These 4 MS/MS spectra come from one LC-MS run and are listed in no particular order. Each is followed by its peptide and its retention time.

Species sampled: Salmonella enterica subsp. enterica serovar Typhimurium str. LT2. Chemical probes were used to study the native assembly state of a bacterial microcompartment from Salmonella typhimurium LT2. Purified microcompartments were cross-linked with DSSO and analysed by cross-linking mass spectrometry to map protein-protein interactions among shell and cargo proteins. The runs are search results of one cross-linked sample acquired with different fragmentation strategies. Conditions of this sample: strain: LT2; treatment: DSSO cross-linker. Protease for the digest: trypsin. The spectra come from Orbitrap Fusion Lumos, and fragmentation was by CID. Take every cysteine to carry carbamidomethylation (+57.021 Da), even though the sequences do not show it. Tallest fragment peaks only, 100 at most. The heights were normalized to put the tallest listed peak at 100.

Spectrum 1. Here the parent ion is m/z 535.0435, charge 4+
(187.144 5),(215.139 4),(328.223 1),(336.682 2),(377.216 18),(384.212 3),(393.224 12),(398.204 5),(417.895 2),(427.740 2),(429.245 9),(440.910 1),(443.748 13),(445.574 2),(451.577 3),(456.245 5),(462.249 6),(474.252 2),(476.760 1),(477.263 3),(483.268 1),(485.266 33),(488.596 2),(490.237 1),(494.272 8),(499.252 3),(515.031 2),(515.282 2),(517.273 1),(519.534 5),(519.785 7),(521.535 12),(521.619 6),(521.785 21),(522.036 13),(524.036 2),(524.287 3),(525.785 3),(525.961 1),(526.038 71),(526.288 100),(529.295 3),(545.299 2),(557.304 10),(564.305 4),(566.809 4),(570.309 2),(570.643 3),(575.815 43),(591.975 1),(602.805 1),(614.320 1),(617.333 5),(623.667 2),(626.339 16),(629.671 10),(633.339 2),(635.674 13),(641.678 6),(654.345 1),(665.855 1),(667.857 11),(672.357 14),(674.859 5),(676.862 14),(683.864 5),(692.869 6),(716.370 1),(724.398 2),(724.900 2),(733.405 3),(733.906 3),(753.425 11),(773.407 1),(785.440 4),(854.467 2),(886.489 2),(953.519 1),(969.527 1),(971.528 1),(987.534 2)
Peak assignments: 429.245 [y4] | 557.304 [y5] | 753.425 [y7] | 377.216 [y7(2+)] | 854.467 [y8] | 427.740 [y8(2+)] | 575.815 [y11(2+)] | 626.339 [y12(2+)] | 676.862 [y13(2+)] | 733.405 [y14(2+)] | 215.139 [b2] | 328.223 [b3] | 672.357 [b6] | 785.440 [b7] | 886.489 [b8] | 987.534 [b9] | 566.809 [y11-H2O(2+)] | 617.333 [y12-H2O(2+)] | 667.857 [y13-H2O(2+)] | 724.398 [y14-H2O(2+)] | 526.288 [b5-H2O] | 654.345 [b6-H2O] | 969.527 [b9-H2O] | 187.144 [a2] | 398.204 [internal TPAQ] | 724.900 [y14-H2O(2+) iso1] | 733.906 [y14(2+) iso1]
Matches:
1) TILSEQLTTPAQTPVQPQGK (99%)
RT: 53.9 min

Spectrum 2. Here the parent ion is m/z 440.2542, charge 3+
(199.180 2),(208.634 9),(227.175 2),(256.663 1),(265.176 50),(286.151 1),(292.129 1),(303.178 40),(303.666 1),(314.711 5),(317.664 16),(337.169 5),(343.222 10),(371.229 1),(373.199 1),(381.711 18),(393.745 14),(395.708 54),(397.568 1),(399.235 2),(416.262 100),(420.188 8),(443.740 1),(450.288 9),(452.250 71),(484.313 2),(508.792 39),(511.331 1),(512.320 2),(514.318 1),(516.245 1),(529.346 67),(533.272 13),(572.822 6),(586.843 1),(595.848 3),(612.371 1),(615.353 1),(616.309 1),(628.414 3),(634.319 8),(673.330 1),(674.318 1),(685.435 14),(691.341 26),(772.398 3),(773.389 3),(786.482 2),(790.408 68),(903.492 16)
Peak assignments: 303.178 [y2] | 416.262 [y3] | 208.634 [y3(2+)] | 529.346 [y4] | 265.176 [y4(2+)] | 628.414 [y5] | 314.711 [y5(2+)] | 685.435 [y6] | 343.222 [y6(2+)] | 786.482 [y7] | 393.745 [y7(2+)] | 450.288 [y8(2+)] | 514.318 [y9(2+)] | 595.848 [y10(2+)] | 397.568 [y10(3+)] | 292.129 [b3] | 420.188 [b4] | 533.272 [b5] | 634.319 [b6] | 691.341 [b7] | 790.408 [b8] | 903.492 [b9] | 286.151 [y2-NH3] | 399.235 [y3-NH3] | 512.320 [y4-NH3] | 256.663 [y4-NH3(2+)] | 586.843 [y10-H2O(2+)] | 615.353 [y11-H2O(2+)] | 516.245 [b5-NH3] | 616.309 [b6-H2O] | 673.330 [b7-H2O] | 674.318 [b7-NH3] | 772.398 [b8-H2O] | 773.389 [b8-NH3] | 199.180 [internal IL-CO] | 227.175 [internal IL] | 371.229 [internal ITGV]
Matches:
1) AGYQITGVILQR (99%)
RT: 56.4 min

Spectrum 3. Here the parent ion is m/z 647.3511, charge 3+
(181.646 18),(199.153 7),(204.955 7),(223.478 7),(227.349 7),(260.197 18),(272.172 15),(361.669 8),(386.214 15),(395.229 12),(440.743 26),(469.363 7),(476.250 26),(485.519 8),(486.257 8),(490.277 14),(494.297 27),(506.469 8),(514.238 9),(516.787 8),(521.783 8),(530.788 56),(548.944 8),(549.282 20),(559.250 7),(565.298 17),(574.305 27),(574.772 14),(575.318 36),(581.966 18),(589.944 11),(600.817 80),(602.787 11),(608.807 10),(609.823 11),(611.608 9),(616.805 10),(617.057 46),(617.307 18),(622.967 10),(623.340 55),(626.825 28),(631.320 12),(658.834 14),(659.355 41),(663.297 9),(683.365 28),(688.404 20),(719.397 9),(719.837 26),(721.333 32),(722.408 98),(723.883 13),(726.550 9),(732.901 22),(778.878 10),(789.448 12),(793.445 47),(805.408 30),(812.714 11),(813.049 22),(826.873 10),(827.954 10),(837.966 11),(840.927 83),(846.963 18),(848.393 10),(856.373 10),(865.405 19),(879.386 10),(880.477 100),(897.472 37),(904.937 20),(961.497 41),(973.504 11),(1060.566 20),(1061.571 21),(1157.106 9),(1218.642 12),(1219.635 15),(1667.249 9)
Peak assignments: 260.197 [y2] | 494.297 [y4] | 623.340 [y5] | 722.408 [y6] | 793.445 [y7] | 880.477 [y8] | 440.743 [y8(2+)] | 490.277 [y9(2+)] | 626.825 [y12(2+)] | 683.365 [y13(2+)] | 732.901 [y14(2+)] | 476.250 [b5] | 575.318 [b6] | 688.404 [b7] | 789.448 [b8] | 961.497 [b10] | 1060.566 [b11] | 1218.642 [b13] | 1061.571 [b11 iso1] | 1219.635 [b13 iso1]
Matches:
1) FTGAVVLTGDVSAVEYALK (99%)
RT: 89.7 min

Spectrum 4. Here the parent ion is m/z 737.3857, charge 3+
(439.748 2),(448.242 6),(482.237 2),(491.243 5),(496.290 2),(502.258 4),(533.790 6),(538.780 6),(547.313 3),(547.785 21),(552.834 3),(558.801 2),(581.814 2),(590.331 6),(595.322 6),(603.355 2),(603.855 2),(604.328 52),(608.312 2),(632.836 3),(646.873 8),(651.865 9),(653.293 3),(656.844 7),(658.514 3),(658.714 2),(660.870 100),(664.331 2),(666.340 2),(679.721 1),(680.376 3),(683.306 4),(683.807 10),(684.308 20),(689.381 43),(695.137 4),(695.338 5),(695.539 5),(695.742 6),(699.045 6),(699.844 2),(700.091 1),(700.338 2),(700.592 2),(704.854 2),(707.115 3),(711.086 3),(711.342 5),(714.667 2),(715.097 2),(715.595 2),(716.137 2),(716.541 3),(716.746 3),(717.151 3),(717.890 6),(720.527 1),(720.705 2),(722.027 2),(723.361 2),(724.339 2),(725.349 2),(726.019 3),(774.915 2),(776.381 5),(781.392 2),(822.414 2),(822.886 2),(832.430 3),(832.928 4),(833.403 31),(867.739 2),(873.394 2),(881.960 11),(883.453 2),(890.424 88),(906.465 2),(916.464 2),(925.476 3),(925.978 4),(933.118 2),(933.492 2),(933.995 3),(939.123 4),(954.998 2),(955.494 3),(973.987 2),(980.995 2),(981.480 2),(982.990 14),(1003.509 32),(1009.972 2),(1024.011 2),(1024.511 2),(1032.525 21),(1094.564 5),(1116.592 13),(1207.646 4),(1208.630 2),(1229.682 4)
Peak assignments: 448.242 [y4] | 547.313 [y5] | 776.381 [y7] | 833.403 [y8] | 890.424 [y9] | 1003.509 [y10] | 502.258 [y10(2+)] | 1116.592 [y11] | 558.801 [y11(2+)] | 1229.682 [y12] | 933.492 [y20(2+)] | 699.045 [y22(3+)] | 724.339 [b8] | 981.480 [b11] | 491.243 [b11(2+)] | 1094.564 [b12] | 547.785 [b12(2+)] | 1207.646 [b13] | 604.328 [b13(2+)] | 660.870 [b14(2+)] | 689.381 [b15(2+)] | 717.890 [b16(2+)] | 774.915 [b17(2+)] | 832.430 [b18(2+)] | 881.960 [b19(2+)] | 925.476 [b20(2+)] | 982.990 [b21(2+)] | 1032.525 [b22(2+)] | 873.394 [y9-NH3] | 482.237 [b11-H2O(2+)] | 538.780 [b12-H2O(2+)] | 595.322 [b13-H2O(2+)] | 651.865 [b14-H2O(2+)] | 680.376 [b15-H2O(2+)] | 916.464 [b20-H2O(2+)] | 973.987 [b21-H2O(2+)] | 1024.011 [b22-NH3(2+)] | 832.928 [b18(2+) iso1] | 925.978 [b20(2+) iso1] | 933.995 [y20(2+) iso1] | 1024.511 [b22-NH3(2+) iso1]
Matches:
1) DTKGGAGHGSLIILGGNDVSDVK (99%)
RT: 45.7 min